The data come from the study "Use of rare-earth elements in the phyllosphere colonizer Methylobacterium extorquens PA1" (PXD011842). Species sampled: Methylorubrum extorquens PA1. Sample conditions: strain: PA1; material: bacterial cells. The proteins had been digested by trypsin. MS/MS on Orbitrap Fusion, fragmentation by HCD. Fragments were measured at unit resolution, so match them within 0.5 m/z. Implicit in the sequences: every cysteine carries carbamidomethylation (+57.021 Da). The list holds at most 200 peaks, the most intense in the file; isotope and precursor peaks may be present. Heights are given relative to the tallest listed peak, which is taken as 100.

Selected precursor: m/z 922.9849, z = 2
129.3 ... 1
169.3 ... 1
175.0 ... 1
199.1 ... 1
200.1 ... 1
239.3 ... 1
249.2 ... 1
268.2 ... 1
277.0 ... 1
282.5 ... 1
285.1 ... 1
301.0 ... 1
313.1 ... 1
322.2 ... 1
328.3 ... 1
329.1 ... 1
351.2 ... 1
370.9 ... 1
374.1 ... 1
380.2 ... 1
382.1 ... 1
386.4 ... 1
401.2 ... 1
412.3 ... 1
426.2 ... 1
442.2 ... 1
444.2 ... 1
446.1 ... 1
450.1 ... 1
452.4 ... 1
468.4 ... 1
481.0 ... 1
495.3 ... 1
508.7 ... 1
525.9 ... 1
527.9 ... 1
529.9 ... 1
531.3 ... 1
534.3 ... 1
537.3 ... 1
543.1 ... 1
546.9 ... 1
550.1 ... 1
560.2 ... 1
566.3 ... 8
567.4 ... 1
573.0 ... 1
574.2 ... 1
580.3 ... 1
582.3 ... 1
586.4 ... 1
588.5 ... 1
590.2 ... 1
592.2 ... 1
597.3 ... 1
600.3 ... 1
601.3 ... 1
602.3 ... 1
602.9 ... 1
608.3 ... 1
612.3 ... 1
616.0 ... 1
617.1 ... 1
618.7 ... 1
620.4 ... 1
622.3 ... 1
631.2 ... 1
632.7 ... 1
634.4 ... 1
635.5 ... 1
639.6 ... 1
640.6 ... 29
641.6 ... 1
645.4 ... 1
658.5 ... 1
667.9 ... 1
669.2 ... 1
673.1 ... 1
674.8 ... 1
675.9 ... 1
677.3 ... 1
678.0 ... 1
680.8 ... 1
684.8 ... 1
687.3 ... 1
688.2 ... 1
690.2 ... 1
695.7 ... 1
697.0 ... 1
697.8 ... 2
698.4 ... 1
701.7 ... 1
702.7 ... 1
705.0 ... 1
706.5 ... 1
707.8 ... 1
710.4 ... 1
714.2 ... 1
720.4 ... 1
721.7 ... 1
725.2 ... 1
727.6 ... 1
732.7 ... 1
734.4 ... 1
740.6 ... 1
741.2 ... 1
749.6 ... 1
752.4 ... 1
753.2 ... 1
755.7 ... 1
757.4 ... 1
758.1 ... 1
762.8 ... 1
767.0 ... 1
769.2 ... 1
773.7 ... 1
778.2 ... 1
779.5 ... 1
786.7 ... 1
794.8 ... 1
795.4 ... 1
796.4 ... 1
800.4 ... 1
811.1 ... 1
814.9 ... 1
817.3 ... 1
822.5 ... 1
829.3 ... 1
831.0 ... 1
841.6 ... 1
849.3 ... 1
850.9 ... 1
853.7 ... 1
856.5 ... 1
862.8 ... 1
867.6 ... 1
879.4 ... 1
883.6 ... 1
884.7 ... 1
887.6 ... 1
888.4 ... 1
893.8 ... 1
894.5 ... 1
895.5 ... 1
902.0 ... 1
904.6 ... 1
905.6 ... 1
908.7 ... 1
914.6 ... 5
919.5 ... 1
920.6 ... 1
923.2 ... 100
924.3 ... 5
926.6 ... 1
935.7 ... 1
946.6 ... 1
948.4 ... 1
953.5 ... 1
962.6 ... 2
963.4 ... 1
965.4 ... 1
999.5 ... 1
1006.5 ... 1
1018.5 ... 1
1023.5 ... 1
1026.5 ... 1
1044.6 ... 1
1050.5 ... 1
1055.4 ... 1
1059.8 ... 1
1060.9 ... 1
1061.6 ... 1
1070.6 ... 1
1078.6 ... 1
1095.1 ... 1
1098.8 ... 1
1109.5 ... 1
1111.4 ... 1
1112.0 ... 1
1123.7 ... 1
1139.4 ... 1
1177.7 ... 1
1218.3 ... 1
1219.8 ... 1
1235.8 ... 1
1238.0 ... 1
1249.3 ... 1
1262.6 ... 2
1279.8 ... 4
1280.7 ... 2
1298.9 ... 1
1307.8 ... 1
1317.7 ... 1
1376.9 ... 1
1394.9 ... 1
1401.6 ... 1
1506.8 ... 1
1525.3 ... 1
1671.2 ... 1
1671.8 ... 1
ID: ALHEDPAVESPVRPATR [very high, 99%]
Modifications: none; Elemental formula: C79H129N25O26; Mass error: +0.6 ppm; Intensity explained: 23%; Bonds covered: 6 of 16; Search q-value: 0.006; Neutral mass: 1843.955 Da
Fragment assignments:
175.0 y1
444.2 y4
796.4 y7
883.6 y8
442.2 y8^2
1279.8 y12
640.6 y12^2
697.8 y13^2
566.3 b5
962.6 b9
1401.6 b13
779.5 y7-17
1262.6 y12-17
635.5 a6
567.4 b5 13C
963.4 b9 13C
1280.7 y12 13C